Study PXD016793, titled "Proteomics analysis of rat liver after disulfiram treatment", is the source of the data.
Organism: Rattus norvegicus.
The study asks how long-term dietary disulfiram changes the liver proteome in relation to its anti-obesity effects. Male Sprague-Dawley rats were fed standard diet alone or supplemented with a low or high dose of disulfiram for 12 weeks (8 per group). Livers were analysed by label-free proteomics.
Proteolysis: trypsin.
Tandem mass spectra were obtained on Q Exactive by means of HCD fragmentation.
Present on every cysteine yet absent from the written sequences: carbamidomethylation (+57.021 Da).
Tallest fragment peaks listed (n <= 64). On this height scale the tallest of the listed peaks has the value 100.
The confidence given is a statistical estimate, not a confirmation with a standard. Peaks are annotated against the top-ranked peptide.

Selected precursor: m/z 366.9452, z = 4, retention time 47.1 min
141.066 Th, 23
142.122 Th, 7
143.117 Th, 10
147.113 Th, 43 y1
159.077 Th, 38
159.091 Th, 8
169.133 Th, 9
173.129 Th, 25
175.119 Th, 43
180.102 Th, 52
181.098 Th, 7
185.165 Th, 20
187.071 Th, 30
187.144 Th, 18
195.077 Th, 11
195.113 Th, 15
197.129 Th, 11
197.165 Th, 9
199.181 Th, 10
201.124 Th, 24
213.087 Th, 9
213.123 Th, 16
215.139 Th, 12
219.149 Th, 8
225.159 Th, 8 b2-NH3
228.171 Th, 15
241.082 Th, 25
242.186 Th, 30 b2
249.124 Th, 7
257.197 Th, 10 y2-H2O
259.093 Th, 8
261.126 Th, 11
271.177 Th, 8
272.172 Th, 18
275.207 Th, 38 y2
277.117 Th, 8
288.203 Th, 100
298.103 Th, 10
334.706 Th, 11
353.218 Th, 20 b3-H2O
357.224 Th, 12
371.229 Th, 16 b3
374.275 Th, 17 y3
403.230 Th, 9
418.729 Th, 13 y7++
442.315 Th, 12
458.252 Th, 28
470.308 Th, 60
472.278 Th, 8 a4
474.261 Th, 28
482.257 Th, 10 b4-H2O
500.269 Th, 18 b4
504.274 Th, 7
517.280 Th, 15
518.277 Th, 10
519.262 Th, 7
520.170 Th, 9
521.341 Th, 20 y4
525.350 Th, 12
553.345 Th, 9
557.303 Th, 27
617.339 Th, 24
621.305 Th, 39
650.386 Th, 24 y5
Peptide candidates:
1. KLEEEGEEFVKK (very high)
Mods: none; Formula: C65H105N15O23; Calculated monoisotopic mass: 1463.7508 Da; Mass error: +0.6 ppm; Bonds covered: 9 of 11; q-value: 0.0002; Order taken from the database: K1-L2, G6-E7